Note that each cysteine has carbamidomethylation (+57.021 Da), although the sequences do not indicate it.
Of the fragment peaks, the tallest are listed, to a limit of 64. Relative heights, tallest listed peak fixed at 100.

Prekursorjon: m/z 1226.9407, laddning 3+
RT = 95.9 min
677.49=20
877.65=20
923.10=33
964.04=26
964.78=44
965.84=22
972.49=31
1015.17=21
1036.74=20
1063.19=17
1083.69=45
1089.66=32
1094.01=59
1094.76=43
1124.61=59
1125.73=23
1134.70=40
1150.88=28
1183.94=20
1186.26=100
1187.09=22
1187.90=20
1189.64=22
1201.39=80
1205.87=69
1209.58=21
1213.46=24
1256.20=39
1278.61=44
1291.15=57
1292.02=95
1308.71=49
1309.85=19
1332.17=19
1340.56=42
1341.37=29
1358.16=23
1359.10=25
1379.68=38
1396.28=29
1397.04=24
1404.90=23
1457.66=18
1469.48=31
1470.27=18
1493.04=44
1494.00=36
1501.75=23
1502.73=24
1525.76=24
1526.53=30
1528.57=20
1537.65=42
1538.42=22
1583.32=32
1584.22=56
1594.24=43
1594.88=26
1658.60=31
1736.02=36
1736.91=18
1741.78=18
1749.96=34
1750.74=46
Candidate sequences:
* LADDVDLEQVANETHGHVGADLAALCSEAALQAIR(+6): secure, 99%
Mods: a heavy SILAC label on R35
Chemical formula: C148[13C]6H250N46O56S
Precursor mass error: -1.3 ppm
Share of listed intensity explained: 56%
Bonds covered: 21 of 34
Protein match: Transitional endoplasmic reticulum ATPase (Vcp, Q01853)
Organism: Mus musculus
Precursor neutral mass: 3677.800 Da
Fragment ions: y6 = 677.49, y8 = 877.65, y9 = 964.78, y10 = 1124.61, y12 = 1308.71, y13 = 1379.68, y14 = 1493.04, y17 = 1736.02, y20^2 = 1015.17, y21^2 = 1083.69, y25^2 = 1291.15, y26^2 = 1340.56, y27^2 = 1404.90, y28^2 = 1469.48, y29^2 = 1525.76, y30^2 = 1583.32, b17^2 = 923.10, b18^2 = 972.49, b20^2 = 1036.74, b21^2 = 1094.01, b22^2 = 1150.88, b23^2 = 1186.26, b25^2 = 1278.61, b26^2 = 1358.16, b29^2 = 1501.75, b30^2 = 1537.65, b31^2 = 1594.24, b31^3 = 1063.19, b34^2 = 1749.96, y34^3 or y23-18^2 = 1189.64, y9+i = 965.84, y10+i = 1125.73, y12+i = 1309.85, y14+i = 1494.00, y17+i = 1736.91

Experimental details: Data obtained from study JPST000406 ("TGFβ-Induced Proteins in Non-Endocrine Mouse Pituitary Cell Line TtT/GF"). organism=Mus musculus. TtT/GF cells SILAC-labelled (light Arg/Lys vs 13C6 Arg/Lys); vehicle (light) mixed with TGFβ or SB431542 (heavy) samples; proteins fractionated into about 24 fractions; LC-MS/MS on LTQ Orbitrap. Sample conditions: strain: TtT/GF; material: cultured cells; silac mix: vehicle (light) and TGFβ (heavy); fraction: fraction 3. The peptides come from proteins digested with trypsin. Run on LTQ Orbitrap. The fragment scans are low resolution (about ±0.5 m/z).